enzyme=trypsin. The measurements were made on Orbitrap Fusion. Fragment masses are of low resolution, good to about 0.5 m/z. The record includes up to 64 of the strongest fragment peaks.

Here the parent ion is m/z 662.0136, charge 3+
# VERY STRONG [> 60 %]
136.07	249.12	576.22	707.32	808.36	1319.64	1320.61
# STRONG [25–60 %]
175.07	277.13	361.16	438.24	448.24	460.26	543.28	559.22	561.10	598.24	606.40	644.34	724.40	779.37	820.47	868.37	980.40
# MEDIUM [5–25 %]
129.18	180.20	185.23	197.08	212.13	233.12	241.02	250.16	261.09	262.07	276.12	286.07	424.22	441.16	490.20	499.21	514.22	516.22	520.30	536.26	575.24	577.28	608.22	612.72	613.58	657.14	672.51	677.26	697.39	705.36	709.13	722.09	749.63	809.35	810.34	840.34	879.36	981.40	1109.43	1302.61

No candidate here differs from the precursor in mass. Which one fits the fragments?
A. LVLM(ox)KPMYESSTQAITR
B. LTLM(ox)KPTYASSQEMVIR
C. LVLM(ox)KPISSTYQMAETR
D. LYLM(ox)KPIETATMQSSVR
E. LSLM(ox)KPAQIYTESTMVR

LYLM(ox)KPIETATMQSSVR (D).

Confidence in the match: high
Fragment ions: Y immonium at 136.07, y1 at 175.07, a2 at 249.12, b2 at 277.13, y3 at 361.16, b7^2+ at 438.24, y4 at 448.24, y5-NH3 at 559.22, y5 at 576.22, y5 13C at 577.28, b12^2+ at 705.36, y6 at 707.32, y13^2+ at 724.40, y7 at 808.36, y7 13C at 809.35, y8 at 879.36, y9 at 980.40, y9 13C at 981.40, y10 at 1109.43, y12-NH3 at 1302.61, y12 at 1319.64